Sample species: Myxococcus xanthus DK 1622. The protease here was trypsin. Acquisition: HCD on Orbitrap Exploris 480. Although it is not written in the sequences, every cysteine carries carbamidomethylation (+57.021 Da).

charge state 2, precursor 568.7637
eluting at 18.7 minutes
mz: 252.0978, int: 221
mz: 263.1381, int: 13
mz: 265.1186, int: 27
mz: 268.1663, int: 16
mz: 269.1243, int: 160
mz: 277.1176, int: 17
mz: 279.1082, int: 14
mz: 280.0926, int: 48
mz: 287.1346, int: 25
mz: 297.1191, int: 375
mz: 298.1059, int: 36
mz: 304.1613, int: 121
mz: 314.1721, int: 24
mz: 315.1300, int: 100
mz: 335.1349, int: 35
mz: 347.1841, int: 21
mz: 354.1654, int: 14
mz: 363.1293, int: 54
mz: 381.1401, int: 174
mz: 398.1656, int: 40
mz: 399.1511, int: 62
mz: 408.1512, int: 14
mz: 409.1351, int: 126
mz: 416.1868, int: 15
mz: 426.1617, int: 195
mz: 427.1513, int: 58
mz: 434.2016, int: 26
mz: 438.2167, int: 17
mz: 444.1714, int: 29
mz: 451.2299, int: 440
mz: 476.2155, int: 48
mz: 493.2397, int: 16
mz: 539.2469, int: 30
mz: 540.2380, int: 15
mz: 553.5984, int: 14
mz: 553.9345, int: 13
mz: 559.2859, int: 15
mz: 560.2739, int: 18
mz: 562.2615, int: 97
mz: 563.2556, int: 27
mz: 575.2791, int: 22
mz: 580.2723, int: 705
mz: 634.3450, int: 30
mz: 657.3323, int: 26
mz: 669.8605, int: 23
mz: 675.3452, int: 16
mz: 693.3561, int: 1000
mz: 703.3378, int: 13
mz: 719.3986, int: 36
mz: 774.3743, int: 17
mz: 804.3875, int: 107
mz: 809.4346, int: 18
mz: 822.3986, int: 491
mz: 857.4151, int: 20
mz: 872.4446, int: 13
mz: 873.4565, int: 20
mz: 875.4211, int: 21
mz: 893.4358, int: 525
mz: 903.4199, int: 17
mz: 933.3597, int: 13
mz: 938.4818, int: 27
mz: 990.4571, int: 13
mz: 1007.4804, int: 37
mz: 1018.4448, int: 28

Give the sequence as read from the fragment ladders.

A neutral mass of 1135.513 Da follows from the precursor at m/z 568.7637 with charge 2+.

y-ion series, C-terminus onward, starting at 19.018 (water plus a proton):
y2 304.1613: +285.1435 = a gap (could be E + R, or V + W, in either order)
y3 451.2299: +147.0686 = F
y4 580.2723: +129.0424 = E
y5 693.3561: +113.0838 = L/I
y6 822.3986: +129.0425 = E
y7 893.4358: +71.0372 = A
y8 1007.4804: +114.0446 = N
Intact peptide (MH+) less the final y ion: 129.04 = E

Starting from a proton (1.007), the b series reads from the N-terminus:
b? 315.1300: +314.1227 = a gap (could be Q + W, in either order)
b? 444.1714: +129.0414 = E

These steps get as far as ENAELEF<gap 285.1435>, leaving the gaps open. L is written for L/I.

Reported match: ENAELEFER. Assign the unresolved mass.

- ER: calculated 285.144, observed 285.1435
The peptide's calculated mass is 1135.515 Da.

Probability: 0.99
Peak assignments: 693.3561 -> y5 | 580.2723 -> y4 | 893.4358 -> y7 | 822.3986 -> y6 | 451.2299 -> y3 | 297.1191 -> b3-H2O | 426.1617 -> b4-H2O | 304.1613 -> y2 | 804.3875 -> y6-H2O | 315.1300 -> b3 | 562.2615 -> y4-H2O | 1007.4804 -> y8 | 298.1059 -> b3-NH3 | 539.2469 -> b5-H2O | 444.1714 -> b4 | 434.2016 -> y3-NH3 | 287.1346 -> a3 | 314.1721 -> internal AEL | 347.1841 -> y5(2+) | 875.4211 -> y7-H2O | 438.2167 -> y7-H2O(2+) | 277.1176 -> internal EF | 675.3452 -> y5-H2O | 990.4571 -> y8-NH3